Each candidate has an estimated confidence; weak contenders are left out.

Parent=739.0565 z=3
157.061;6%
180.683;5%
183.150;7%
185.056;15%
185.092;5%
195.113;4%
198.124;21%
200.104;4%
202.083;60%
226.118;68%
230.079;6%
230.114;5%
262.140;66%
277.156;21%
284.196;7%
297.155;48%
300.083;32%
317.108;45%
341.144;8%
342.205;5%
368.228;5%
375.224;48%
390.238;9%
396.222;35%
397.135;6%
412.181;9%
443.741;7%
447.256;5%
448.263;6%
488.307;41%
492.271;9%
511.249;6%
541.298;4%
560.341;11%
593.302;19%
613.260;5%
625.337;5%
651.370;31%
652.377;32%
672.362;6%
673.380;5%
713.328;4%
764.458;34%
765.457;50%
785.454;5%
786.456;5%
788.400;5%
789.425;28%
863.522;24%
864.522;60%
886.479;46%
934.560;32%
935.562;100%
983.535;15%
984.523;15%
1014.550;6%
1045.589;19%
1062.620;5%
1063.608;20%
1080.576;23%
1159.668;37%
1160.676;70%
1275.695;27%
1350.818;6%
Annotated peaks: 789.425 is y7, 886.479 is y8 +P, 443.741 is y8 2+, 983.535 is y9 +P, 492.271 is y9 2+, 1080.576 is y10 +P, 593.302 is b5, 297.155 is b5 2+
Proposed peptides:
* FKDTTPIGFGAPPPPVPSFSR - 90%
Theoretical neutral mass: 2214.1473 Da; Share of listed intensity explained: 14%; Stretches of unproven order: F1-T5, P6-A11, P15-R21

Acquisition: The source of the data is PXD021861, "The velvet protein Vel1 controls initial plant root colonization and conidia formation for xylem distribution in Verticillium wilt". Origin (species): Verticillium dahliae JR2. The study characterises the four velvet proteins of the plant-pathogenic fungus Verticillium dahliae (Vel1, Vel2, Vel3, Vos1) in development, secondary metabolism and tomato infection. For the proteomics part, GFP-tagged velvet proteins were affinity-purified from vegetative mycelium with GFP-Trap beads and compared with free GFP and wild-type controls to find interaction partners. The sample: strain: JR2; material: mycelium; medium: potato dextrose medium; time: 72 h growth; extract: GFP-Trap affinity pull-down. The digesting enzyme was trypsin. Acquisition was done on Q Exactive HF. Fragments with a clear isotope pattern were recalculated as singly charged ions.